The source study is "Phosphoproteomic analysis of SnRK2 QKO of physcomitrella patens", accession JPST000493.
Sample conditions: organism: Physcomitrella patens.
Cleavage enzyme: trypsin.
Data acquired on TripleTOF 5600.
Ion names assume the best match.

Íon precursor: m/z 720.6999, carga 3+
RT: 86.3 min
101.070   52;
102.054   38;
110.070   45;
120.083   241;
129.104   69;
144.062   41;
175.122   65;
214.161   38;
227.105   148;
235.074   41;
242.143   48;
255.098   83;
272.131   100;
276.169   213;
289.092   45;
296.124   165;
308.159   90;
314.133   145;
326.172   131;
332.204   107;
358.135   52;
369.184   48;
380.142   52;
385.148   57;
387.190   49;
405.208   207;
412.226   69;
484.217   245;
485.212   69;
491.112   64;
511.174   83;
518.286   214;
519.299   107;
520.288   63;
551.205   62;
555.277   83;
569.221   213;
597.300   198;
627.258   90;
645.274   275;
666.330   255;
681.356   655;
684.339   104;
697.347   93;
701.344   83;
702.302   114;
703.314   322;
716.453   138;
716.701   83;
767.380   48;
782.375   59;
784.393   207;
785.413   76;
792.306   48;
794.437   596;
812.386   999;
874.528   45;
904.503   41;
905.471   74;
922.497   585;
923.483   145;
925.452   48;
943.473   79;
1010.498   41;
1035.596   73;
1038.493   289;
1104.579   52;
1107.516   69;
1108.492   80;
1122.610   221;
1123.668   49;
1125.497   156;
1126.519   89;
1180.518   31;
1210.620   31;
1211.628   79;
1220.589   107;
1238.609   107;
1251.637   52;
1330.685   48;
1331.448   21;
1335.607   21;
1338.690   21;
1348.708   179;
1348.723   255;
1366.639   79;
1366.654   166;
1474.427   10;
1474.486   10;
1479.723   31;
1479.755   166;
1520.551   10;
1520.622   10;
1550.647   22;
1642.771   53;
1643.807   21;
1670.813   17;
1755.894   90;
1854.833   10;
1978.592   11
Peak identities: [(175.12, "y1"), (276.17, "y2"), (405.21, "y3"), (518.29, "y4"), (681.36, "y5"), (794.44, "y6"), (922.50, "y7"), (1035.60, "y8"), (1122.61, "y9"), (1251.64, "y10"), (1348.71, "y11"), (272.13, "b2"), (369.18, "b3"), (484.22, "b4"), (597.30, "b5"), (684.34, "b6"), (812.39, "b7"), (1038.49, "b9"), (1125.50, "b10"), (1238.61, "b11"), (1366.65, "b12"), (1479.76, "b13"), (1755.89, "b15"), (904.50, "y7-H2O"), (905.47, "y7-NH3"), (1330.69, "y11-H2O"), (666.33, "b6-H2O"), (1107.52, "b10-H2O"), (1108.49, "b10-NH3"), (1220.59, "b11-H2O"), (784.39, "a7"), (296.12, "int. PES-H2O"), (314.13, "int. PES"), (326.17, "int. PDL"), (555.28, "int. PESLQ"), (101.07, "immonium Q"), (102.05, "immonium E")]
First choice: DRPDLSQPESLQLYLETR
Estimated confidence: secure, 99%
Not ruled out: none
Error: -3.7 ppm
Bonds covered: 16 of 17
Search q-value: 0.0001